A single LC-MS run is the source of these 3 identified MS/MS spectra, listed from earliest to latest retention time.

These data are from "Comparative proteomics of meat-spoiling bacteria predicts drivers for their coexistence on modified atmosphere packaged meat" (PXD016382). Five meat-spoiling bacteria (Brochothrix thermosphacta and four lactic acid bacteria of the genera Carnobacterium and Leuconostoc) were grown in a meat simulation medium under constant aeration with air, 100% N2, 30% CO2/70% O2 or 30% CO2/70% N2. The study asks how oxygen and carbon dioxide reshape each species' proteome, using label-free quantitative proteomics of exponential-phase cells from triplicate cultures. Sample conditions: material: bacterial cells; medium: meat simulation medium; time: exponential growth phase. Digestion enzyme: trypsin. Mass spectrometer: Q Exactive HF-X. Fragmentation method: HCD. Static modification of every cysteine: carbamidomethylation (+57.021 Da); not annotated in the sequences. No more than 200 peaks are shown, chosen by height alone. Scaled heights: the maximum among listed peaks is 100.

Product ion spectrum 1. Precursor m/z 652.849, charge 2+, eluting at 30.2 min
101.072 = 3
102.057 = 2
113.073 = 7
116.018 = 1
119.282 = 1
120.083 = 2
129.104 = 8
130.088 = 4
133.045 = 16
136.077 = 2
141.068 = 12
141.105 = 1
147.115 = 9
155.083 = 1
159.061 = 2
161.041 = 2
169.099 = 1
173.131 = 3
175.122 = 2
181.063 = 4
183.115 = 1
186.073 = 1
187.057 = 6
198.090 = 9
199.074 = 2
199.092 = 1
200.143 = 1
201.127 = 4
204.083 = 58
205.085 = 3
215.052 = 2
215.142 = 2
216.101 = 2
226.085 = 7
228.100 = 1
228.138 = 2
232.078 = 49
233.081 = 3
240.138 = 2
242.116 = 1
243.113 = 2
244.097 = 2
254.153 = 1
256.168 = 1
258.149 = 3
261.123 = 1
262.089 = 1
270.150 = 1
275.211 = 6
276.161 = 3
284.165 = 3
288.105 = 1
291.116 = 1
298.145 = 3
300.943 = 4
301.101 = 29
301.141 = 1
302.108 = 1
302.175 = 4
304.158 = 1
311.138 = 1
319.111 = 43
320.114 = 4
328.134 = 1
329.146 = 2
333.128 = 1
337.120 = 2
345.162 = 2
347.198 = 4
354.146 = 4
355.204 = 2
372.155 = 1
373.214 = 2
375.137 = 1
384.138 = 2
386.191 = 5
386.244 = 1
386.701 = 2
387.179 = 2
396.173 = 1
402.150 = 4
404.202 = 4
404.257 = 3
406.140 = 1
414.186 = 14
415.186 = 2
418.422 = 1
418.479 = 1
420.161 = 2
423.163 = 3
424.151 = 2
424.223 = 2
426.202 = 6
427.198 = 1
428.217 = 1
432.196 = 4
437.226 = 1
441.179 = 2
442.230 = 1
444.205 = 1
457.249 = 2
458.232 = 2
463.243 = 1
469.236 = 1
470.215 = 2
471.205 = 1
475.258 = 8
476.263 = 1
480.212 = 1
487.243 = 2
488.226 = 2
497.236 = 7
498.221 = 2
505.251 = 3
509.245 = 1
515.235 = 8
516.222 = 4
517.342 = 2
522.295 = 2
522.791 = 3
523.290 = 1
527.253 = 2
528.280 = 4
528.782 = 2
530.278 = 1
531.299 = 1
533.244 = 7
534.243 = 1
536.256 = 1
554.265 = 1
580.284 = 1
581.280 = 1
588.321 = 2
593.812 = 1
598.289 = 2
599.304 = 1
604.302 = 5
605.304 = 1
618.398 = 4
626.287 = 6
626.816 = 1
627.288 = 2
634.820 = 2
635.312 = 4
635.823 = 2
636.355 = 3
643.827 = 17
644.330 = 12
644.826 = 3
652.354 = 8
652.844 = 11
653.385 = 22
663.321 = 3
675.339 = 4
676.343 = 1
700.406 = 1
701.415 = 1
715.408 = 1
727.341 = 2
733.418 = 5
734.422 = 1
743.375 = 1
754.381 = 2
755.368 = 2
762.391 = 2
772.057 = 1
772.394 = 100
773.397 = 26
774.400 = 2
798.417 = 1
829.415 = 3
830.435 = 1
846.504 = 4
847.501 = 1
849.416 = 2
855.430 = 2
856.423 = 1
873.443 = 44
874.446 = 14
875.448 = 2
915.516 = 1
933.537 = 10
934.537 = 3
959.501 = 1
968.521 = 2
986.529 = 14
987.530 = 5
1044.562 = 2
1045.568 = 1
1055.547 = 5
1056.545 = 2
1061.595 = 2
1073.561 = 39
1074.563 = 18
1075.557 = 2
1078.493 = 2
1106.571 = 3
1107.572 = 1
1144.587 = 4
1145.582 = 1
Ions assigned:
147.115	y1
275.211	y2
404.257	y3
517.342	y4
618.398	y5
733.418	y6
846.504	y7
933.537	y8
1061.595	y9
531.299	y9^2
588.321	y10^2
244.097	b2
372.155	b3
129.104	y1-H2O
130.088	y1-NH3
386.244	y3-H2O
715.408	y6-H2O
915.516	y8-H2O
1044.562	y9-NH3
522.295	y9-H2O^2
522.791	y9-NH3^2
226.085	b2-H2O
354.146	b3-H2O
441.179	b4-H2O
554.265	b5-H2O
102.057	a1
216.101	a2
652.844	precursor^2
101.072	imm. Q
523.290	y9-NH3^2 13C
734.422	y6 13C
847.501	y7 13C
934.537	y8 13C
1045.568	y9-NH3 13C
Best match: ENQSLDTIEKK
How sure: probable
Bonds covered: 10 of 10
Species: Carnobacterium maltaromaticum
Precursor neutral mass: 1303.683 Da
Residues whose order the peaks leave open: none
Another precursor seems to contribute: CASLTPAEQAEK (2+, m/z 652.82): b2 232.078, y2 276.161, b3 319.111, y3 347.198, b4 432.196, y4 475.258, b5 533.244, y5 604.302, y6 675.339, y7 772.394, y8 873.443, y9 986.529, y10 1073.561

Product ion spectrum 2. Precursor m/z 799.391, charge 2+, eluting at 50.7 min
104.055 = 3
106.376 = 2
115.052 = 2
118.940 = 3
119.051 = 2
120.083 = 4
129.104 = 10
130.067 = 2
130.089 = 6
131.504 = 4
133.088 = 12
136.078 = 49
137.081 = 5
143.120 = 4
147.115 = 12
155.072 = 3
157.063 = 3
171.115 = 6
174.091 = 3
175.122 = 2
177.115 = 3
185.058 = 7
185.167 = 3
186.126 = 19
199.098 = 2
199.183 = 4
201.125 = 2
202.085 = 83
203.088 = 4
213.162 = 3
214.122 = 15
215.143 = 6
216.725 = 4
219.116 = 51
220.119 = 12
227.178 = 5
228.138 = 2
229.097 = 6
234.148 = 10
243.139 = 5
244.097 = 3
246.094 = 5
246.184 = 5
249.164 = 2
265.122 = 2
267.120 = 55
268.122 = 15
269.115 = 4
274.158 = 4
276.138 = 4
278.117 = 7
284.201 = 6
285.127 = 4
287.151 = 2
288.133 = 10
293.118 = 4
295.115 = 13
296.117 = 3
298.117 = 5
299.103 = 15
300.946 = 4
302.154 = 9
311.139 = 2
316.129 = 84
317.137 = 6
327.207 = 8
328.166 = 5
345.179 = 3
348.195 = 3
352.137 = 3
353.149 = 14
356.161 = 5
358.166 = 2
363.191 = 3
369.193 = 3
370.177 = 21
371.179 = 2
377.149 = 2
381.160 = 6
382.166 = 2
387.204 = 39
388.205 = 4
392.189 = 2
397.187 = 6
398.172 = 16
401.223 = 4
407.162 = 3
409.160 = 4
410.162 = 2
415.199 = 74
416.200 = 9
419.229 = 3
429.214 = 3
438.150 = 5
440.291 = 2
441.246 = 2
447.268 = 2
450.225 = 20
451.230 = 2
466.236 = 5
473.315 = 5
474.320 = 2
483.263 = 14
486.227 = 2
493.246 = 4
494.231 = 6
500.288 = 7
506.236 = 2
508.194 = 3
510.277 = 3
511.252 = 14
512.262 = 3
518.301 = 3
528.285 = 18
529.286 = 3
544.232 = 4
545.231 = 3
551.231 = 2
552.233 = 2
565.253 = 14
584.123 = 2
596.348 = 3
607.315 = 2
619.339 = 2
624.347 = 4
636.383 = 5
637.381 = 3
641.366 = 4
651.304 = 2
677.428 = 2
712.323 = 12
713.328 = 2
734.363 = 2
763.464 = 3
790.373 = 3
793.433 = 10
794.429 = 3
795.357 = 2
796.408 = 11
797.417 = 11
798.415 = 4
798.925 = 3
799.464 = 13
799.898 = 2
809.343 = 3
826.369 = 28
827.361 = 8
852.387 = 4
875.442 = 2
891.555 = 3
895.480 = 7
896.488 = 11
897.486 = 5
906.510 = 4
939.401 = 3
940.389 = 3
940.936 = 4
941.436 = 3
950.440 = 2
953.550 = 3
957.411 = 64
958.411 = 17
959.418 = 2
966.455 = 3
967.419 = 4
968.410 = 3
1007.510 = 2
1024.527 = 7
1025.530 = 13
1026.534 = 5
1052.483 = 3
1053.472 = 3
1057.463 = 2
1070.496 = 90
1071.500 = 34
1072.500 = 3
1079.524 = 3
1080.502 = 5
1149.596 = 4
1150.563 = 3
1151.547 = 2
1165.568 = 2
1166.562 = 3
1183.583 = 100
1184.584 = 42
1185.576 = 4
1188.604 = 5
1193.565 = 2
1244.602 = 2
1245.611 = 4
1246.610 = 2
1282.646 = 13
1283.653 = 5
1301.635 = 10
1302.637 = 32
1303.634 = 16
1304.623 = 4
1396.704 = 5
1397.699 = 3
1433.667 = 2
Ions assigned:
147.115	y1
234.148	y2
363.191	y3
450.225	y4
565.253	y5
712.323	y6
826.369	y7
957.411	y8
1070.496	y9
1183.583	y10
1282.646	y11
1396.704	y12
202.085	b2
316.129	b3
415.199	b4
528.285	b5
641.366	b6
129.104	y1-H2O
130.089	y1-NH3
345.179	y3-H2O
809.343	y7-NH3
939.401	y8-H2O
940.389	y8-NH3
1052.483	y9-H2O
1053.472	y9-NH3
1165.568	y10-H2O
1166.562	y10-NH3
185.058	b2-NH3
298.117	b3-H2O
299.103	b3-NH3
397.187	b4-H2O
398.172	b4-NH3
510.277	b5-H2O
624.347	b6-NH3
1433.667	b13-H2O
174.091	a2
288.133	a3
387.204	a4
500.288	a5
185.167	internal-VI-CO
186.126	internal-NV-CO
199.183	internal-II-CO
213.162	internal-VI
214.122	internal-NV
227.178	internal-II
229.097	internal-NN
246.094	internal-MN
327.207	internal-NVI
328.166	internal-NNV
377.149	internal-NFD
440.291	internal-NVII
508.194	internal-MNFD
104.055	imm. M
120.083	imm. F
203.088	b2 13C
388.205	a4 13C
416.200	b4 13C
451.230	y4 13C
529.286	b5 13C
713.328	y6 13C
958.411	y8 13C
959.418	y8 13C2
1071.500	y9 13C
1072.500	y9 13C2
1184.584	y10 13C
1283.653	y11 13C
1397.699	y12 13C
Best match: SNNVIIMNFDSESK
How sure: confident
Bonds covered: 12 of 13
Species: Carnobacterium maltaromaticum
Precursor neutral mass: 1596.767 Da
Residues whose order the peaks leave open: S1-N2
Another precursor seems to contribute: YMGGYEVCYNLVK (2+, m/z 798.38): y2 246.184, b2 295.115, b3 352.137, b4 409.160, y4 473.315, y5 636.383, y6 796.408, y7 895.480, y8 1024.527, y11 1301.635

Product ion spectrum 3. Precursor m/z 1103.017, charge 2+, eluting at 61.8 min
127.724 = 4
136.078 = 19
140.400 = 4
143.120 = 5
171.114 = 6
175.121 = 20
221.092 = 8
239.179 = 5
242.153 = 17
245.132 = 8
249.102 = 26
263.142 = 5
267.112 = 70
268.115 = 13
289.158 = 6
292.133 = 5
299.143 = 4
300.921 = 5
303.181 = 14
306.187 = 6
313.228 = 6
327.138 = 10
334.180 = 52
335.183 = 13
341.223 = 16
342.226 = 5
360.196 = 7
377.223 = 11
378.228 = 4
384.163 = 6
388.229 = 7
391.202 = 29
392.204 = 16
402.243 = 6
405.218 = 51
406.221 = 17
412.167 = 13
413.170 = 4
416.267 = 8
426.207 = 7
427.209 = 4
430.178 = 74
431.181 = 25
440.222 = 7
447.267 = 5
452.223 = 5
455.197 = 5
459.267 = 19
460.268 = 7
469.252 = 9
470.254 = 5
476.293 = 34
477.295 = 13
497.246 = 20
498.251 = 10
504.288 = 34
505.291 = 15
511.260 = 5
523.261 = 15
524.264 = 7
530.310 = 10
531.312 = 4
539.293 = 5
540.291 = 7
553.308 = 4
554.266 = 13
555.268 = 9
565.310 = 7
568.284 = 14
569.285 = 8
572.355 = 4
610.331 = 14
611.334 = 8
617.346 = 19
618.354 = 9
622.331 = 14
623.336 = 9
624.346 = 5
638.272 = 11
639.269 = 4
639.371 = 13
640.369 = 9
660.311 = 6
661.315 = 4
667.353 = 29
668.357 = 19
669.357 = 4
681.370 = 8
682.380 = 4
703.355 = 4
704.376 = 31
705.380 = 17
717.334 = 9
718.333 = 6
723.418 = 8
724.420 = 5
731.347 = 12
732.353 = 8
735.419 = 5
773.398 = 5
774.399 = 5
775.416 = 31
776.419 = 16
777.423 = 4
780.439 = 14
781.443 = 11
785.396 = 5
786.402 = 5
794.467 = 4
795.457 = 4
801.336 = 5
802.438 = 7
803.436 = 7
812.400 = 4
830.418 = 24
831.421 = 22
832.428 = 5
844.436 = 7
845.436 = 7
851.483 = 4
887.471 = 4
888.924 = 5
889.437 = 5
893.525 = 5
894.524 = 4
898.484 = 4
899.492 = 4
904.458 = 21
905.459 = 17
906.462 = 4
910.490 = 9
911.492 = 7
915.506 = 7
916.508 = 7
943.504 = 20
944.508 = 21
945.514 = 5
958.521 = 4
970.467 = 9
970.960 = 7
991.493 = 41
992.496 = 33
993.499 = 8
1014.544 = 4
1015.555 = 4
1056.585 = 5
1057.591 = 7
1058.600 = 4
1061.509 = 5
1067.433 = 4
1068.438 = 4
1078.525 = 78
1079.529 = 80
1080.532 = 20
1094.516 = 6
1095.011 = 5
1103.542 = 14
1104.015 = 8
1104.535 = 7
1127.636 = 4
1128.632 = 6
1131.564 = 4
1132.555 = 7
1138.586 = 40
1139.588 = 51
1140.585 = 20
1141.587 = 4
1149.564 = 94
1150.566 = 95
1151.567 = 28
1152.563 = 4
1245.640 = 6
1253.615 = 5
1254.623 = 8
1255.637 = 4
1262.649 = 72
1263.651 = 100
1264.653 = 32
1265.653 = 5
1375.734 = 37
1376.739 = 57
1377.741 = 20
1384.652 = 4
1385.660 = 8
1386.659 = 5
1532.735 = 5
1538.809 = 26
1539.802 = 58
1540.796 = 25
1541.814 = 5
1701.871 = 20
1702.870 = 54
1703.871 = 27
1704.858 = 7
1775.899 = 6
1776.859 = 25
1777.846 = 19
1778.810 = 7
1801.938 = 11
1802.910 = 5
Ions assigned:
175.121	y1
910.490	y7
1138.586	y9
1253.615	y10
1384.652	y11
267.112	b2
430.178	b3
1067.433	b8
249.102	b2-H2O
412.167	b3-H2O
136.078	imm. Y
268.115	b2 13C
413.170	b3-H2O 13C
431.181	b3 13C
911.492	y7 13C
1068.438	b8 13C
1139.588	y9 13C
1140.585	y9 13C2
1141.587	y9 13C3
Best match: EHYPFFMDPMPNLYFTR
How sure: probable
Bonds covered: 7 of 16
Species: Carnobacterium maltaromaticum
Precursor neutral mass: 2204.019 Da
Residues whose order the peaks leave open: E1-H2, P4-F6, P9-M10, P11-T16